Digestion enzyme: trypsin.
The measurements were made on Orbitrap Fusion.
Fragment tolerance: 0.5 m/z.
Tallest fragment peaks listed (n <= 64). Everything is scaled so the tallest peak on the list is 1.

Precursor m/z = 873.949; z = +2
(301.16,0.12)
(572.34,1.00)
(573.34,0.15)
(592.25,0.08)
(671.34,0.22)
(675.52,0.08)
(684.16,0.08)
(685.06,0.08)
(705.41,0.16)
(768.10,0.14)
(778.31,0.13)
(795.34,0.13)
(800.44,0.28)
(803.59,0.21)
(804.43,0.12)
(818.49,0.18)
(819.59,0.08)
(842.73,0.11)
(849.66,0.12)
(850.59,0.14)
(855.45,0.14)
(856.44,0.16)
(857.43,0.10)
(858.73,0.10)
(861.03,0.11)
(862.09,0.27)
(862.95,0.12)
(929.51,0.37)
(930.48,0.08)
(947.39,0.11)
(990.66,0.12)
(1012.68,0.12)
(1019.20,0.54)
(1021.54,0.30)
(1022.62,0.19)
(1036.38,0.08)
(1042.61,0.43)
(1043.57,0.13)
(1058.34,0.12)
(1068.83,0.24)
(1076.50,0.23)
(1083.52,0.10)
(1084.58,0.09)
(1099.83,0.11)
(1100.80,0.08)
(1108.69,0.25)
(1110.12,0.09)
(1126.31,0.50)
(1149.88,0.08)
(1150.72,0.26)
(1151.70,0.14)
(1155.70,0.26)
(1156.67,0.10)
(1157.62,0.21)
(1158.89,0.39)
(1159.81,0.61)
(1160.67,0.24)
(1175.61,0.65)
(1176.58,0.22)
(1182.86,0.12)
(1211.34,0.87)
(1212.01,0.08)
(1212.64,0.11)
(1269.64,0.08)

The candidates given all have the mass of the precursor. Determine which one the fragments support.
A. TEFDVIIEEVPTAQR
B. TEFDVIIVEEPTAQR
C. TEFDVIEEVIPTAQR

Candidate A. Matched b and y ions stand at 13 for A, 9 for B and 7 for C.

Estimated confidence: 0.99
Interpreted peaks:
y5 572.34
y6 671.34
y7 800.44
y8 929.51
y9 1042.61
y10 1155.70
b5 592.25
b6 705.41
b7 818.49
b8 947.39
b9 1076.50
b10 1175.61
b10-H2O 1157.62
y5 13C 573.34
b7 13C 819.59
y8 13C 930.48
y9 13C 1043.57
y10 13C 1156.67
b10 13C 1176.58